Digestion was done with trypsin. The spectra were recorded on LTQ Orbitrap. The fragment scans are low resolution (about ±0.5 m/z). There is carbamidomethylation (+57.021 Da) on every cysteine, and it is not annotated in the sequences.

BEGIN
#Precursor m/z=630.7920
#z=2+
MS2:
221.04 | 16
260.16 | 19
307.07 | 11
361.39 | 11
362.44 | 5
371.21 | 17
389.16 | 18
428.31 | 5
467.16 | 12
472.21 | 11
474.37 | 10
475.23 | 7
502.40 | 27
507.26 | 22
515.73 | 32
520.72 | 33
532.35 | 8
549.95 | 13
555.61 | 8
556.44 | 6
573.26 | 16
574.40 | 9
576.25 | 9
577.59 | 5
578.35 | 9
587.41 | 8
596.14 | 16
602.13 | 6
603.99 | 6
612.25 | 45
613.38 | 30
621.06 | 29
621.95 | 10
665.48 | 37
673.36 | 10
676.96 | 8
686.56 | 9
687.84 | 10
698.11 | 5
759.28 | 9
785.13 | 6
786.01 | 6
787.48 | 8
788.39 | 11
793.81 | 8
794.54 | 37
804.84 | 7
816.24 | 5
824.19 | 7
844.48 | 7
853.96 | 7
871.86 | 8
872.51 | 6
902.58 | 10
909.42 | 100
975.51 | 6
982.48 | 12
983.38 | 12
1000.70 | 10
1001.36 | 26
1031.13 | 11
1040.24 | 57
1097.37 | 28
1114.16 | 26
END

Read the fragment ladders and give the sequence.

Since the precursor at m/z 630.7920 has charge 2+, its neutral mass is 1259.569 Da.

The y ions, taken from the C-terminus, build up from water plus a proton (19.018):
y2 260.16: +241.14 = a gap (could be K/Q + L/I, in either order)
y3 389.16: +129.00 = E
y4 502.40: +113.24 = L/I
y5 665.48: +163.08 = Y
y6 794.54: +129.06 = E
y7 909.42: +114.88 = D
Interval from the last y ion to the full peptide (MH+): 351.16 = a gap (residues unknown)

b fragments, read from the N-terminus, starting with one proton (1.007):
b2 221.04: +220.03 = a gap (could be G + Y, in either order)
b4 467.16: +246.12 = a gap (could be D + M, or F + V, or M(+15.99) + V, in either order)
b5 596.14: +128.98 = E
b6 759.28: +163.14 = Y
b7 872.51: +113.23 = L/I
b8 1001.36: +128.85 = E
MH+ minus water minus the last b ion: 241.21 = a gap (could be K/Q + L/I, in either order)

From b 221.04, y 909.42 and the neutral mass: 131.12 = M

From these steps alone: <gap 220.03>MDEYLE<gap 241.14>. Read L as L or I.

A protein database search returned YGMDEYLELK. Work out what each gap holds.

The gap of 220.03 is YG, calculated 220.085.
The gap of 241.14 is LK, calculated 241.179.
The whole peptide comes to 1259.574 Da, against 1259.569 measured.

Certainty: very high, 99%
Peak annotations: y2 = 260.16, y3 = 389.16, y4 = 502.40, y5 = 665.48, y6 = 794.54, y7 = 909.42, y8++ = 520.72, b2 = 221.04, b4 = 467.16, b5 = 596.14, b6 = 759.28, b7 = 872.51, b8 = 1001.36, y3-H2O = 371.21, y9 or b9-NH3 = 1097.37